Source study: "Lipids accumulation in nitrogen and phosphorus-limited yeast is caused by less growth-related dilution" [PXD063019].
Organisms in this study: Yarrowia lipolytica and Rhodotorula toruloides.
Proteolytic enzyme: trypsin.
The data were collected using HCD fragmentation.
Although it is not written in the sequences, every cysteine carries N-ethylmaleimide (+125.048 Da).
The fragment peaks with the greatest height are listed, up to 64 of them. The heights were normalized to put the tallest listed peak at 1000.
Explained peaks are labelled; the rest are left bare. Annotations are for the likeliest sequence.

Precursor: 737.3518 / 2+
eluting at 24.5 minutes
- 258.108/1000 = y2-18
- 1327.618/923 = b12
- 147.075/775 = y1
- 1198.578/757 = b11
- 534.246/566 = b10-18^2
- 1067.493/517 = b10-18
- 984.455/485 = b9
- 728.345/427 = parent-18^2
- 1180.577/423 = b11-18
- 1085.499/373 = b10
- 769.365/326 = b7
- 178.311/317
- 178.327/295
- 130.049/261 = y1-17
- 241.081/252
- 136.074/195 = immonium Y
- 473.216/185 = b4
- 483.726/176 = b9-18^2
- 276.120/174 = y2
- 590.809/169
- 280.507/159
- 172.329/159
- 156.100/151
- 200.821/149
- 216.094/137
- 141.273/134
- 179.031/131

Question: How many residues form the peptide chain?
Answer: Residues: 13.

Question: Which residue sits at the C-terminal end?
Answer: It is glutamine (Q).

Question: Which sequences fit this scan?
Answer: YTAHPAQSQTLEQ (99%)

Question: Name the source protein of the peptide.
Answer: Glycolipid transfer protein domain-containing protein (AAT19DRAFT_13578, A0A2T0ABY6, Rhodotorula toruloides), residues 64 to 76 (not unique: other genes encoding it, 1).

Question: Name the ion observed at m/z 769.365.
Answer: The ion b7 accounts for m/z 769.365: the first 7 residues (YTAHPAQ), charge 1+.

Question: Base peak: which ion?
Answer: m/z 258.108 corresponds to y2-18, i.e. the last 2 residues (EQ), charge 1+ after loss of water.